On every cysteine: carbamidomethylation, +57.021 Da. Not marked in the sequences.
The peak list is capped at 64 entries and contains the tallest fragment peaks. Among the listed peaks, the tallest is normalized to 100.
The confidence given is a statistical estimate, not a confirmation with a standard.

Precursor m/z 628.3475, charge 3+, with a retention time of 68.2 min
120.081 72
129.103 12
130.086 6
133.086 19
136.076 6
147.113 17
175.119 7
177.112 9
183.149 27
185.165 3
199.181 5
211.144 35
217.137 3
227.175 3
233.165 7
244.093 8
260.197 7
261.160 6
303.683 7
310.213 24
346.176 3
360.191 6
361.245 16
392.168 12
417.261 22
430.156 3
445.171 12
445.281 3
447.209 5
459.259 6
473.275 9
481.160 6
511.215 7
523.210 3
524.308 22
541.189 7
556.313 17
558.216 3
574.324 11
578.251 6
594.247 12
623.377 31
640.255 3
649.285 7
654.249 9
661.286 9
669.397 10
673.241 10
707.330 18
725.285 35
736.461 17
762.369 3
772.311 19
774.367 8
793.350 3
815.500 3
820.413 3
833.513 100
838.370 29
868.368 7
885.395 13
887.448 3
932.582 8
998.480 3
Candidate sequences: {"MLM[+15.9949]MMALLVPLVYTIK": 0.75, "M[+15.9949]LMMMALLVPLVYTIK": 0.20}
Protein match: Cytochrome c1, heme protein, mitochondrial (CYC1, P08574) | Protein positions: 292-307 | Measured neutral mass: 1882.021 Da
Fragment matches (first sequence):
120.081 72 n/a
129.103 12 y1-H2O
130.086 6 y1-NH3
133.086 19 n/a
136.076 6 Y immonium
147.113 17 y1
175.119 7 n/a
177.112 9 n/a
183.149 27 internal PL-CO
185.165 3 n/a
199.181 5 internal LL-CO
211.144 35 internal PL
217.137 3 a2
227.175 3 internal LL
233.165 7 n/a
244.093 8 n/a
260.197 7 y2
261.160 6 n/a
303.683 7 n/a
310.213 24 internal LVP
346.176 3 n/a
360.191 6 n/a
361.245 16 y3
392.168 12 b3
417.261 22 y7++
430.156 3 n/a
445.171 12 n/a
445.281 3 n/a
447.209 5 internal MMAL
459.259 6 n/a
473.275 9 internal PLVY
481.160 6 internal M[+15.9949]MMA
511.215 7 n/a
523.210 3 b4
524.308 22 y4
541.189 7 n/a
556.313 17 n/a
558.216 3 n/a
574.324 11 internal PLVYT
578.251 6 n/a
594.247 12 n/a
623.377 31 y5
640.255 3 n/a
649.285 7 n/a
654.249 9 b5
661.286 9 b6-CH4SO
669.397 10 n/a
673.241 10 n/a
707.330 18 n/a
725.285 35 b6
736.461 17 y6
762.369 3 n/a
772.311 19 n/a
774.367 8 b7-CH4SO
793.350 3 n/a
815.500 3 y7-H2O
820.413 3 n/a
833.513 100 y7
838.370 29 b7
868.368 7 n/a
885.395 13 n/a
887.448 3 n/a
932.582 8 y8
998.480 3 n/a

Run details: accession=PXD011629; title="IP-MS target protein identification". The sample: material: SDS-PAGE gel band of immunoprecipitate; treatment: immunoprecipitation with monoclonal antibody; extract: antibody pull-down, in-gel digest. Protease: trypsin. Fragmented by HCD.